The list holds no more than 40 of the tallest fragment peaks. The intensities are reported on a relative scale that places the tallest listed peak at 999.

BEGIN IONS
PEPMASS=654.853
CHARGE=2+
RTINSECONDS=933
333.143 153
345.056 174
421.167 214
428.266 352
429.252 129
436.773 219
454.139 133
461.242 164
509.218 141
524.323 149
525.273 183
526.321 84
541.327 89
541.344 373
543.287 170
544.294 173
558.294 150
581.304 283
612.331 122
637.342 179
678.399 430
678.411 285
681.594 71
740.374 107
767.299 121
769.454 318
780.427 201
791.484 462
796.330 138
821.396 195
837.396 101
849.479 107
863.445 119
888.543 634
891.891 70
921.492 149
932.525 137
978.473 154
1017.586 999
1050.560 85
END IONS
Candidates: {"YQEPIHLPGVR": 0.99}
Modified residues: none
Elemental formula: C60H93N17O16
Monoisotopic mass: 1307.6986 Da
Matched intensity: 44%
Cleavages seen: 6 of 10
Peptide ends: one end was not made by the enzyme
Peak annotations: {"428.266": "y4", "541.344": "y5 +L", "678.399": "y6 +H", "791.484": "y7 +I", "888.543": "y8 +P", "1017.586": "y9 +E", "421.167": "b3 +YQE", "524.323": "y5-NH3", "863.445": "b7-H2O"}

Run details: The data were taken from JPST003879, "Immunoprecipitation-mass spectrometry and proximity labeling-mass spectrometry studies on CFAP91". Sample from Mus musculus. Sample conditions: method: nanoLC-MS/MS, timsTOF Pro. Digestion was done with trypsin.